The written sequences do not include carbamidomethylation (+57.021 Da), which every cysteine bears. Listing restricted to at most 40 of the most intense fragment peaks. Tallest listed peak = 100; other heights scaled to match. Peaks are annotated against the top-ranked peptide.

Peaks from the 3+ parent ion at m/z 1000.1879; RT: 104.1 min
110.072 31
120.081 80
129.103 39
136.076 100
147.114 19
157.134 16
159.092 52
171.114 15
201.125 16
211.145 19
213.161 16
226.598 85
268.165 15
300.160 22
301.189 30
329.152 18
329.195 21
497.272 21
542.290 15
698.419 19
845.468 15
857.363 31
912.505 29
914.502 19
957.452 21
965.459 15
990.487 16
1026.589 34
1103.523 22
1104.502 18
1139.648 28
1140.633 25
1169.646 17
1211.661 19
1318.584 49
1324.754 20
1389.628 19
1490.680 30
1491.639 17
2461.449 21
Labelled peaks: 329.152 = y2 +FY | 857.363 = y6 | 1318.584 = y10 | 1389.628 = y11 +A | 1490.680 = y12 +T | 1026.589 = b10 | 1324.754 = b14 | 497.272 = b5-H2O | 171.114 = internal LG | 213.161 = internal IV | 110.072 = imm H | 120.081 = imm F | 136.076 = imm Y
Likeliest peptide: GKDTIVIDAILGGALATASQFVNNHYFY, highly likely, 90%
Mods: none; Chemical formula: C138H208N34O41; Calculated monoisotopic mass: 2997.5236 Da; Bond coverage: 7 of 27; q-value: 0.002; Organism: Arabidopsis thaliana; Measured neutral mass: 2997.542 Da; Residues the ladder does not order: G1-I10, L11-A14, L15-A16, S19-V22, N23-Y26, F27-Y28

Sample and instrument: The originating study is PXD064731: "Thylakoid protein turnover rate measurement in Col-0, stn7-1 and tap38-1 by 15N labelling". In terms of species, the sample is from Arabidopsis thaliana. Conditions of this sample: strain: Col-0; genotype: wild type; treatment: 15N metabolic labelling. The peptides result from digestion with trypsin. Instrument used: Orbitrap Exploris 240. Fragmentation used: HCD.